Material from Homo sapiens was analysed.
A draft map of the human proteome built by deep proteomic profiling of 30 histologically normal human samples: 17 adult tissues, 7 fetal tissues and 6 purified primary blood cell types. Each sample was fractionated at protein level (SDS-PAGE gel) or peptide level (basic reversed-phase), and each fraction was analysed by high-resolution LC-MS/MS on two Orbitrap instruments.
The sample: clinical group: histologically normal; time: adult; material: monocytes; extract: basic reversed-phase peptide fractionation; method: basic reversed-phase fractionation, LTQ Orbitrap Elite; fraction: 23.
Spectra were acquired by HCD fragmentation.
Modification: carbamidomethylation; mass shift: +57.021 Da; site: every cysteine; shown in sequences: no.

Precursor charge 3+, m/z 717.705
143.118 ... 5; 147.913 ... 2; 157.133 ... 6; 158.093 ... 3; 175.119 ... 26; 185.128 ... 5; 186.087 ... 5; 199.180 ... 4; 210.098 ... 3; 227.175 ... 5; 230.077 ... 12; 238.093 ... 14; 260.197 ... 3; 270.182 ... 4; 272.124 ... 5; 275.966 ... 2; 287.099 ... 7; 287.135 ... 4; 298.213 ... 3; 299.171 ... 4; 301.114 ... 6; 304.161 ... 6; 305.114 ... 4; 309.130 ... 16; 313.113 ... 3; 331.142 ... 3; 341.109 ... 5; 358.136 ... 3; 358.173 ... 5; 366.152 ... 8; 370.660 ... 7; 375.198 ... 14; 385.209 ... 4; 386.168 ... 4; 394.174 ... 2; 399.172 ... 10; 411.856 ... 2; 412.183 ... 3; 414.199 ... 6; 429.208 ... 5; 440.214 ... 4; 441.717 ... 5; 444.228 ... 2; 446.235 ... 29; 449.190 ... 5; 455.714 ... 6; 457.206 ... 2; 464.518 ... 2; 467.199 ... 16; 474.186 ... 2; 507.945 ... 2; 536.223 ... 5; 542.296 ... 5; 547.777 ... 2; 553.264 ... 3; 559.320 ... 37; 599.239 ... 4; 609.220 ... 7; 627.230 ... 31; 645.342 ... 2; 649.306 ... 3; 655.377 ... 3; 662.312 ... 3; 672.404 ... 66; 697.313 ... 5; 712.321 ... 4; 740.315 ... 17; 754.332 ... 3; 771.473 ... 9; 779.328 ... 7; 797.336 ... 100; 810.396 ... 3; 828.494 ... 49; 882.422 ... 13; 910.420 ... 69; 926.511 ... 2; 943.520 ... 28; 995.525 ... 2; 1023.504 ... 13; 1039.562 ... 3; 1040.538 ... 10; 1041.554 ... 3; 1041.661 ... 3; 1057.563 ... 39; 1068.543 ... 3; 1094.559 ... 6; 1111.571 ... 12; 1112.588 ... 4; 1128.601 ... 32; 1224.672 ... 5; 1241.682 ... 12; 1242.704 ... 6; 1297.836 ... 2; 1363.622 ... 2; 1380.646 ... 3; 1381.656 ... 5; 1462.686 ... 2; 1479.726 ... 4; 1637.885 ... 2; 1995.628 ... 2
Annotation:
m/z 175.12: y1 +R
m/z 304.16: y2 +E
m/z 375.20: y3 +A
m/z 446.24: y4 +A
m/z 559.32: y5 +L
m/z 672.40: y6 +L
m/z 771.47: y7 +V
m/z 828.49: y8 +G
m/z 943.52: y9 +D
m/z 1057.56: y10 +N
m/z 1128.60: y11 +A
m/z 1241.68: y12 +L
m/z 238.09: b2 +(+43.01)-GH
m/z 309.13: b3 +A
m/z 366.15: b4 +G
m/z 467.20: b5 +T
m/z 627.23: b6 +C
m/z 740.32: b7 +L
m/z 370.66: b7++
m/z 797.34: b8 +G
m/z 399.17: b8++
m/z 910.42: b9 +I
m/z 455.71: b9++
m/z 1023.50: b10 +L
m/z 547.78: b11++ +A
m/z 662.31: b13++ +ND
m/z 158.09: y1-NH3
m/z 287.14: y2-NH3
m/z 358.17: y3-NH3
m/z 429.21: y4-NH3
m/z 542.30: y5-NH3
m/z 655.38: y6-NH3
m/z 1039.56: y10-H2O
m/z 1040.54: y10-NH3
m/z 1111.57: y11-NH3
m/z 449.19: b5-H2O
m/z 609.22: b6-H2O
m/z 305.11: b6-H2O++
m/z 779.33: b8-H2O
m/z 1462.69: b15-NH3
m/z 210.10: a2
m/z 599.24: a6
m/z 712.32: a7
m/z 882.42: a9
m/z 157.13: internal-LA-CO
m/z 185.13: internal-LA
m/z 186.09: internal-AN
m/z 199.18: internal-IL-CO
m/z 227.18: internal-IL
m/z 230.08: internal-ND
m/z 270.18: internal-GVL
m/z 272.12: internal-DGV
m/z 287.10: internal-NDG
m/z 298.21: internal-ILA
m/z 299.17: internal-LAN
m/z 301.11: internal-AND
m/z 331.14: internal-CLG
m/z 358.14: internal-ANDG
m/z 385.21: internal-DGVL
m/z 386.17: internal-NDGV
m/z 414.20: internal-LAND
m/z 444.23: internal-CLGI
Best match: (+43.01)-GHAGTCLGILANDGVLLAAER
Est. probability: 99%
Modified residues: carbamylation on the N-terminus | Calculated monoisotopic mass: 2150.0902 Da | Explained intensity: 88% | Protein's organism: Homo sapiens | Observed mass: 2150.093 Da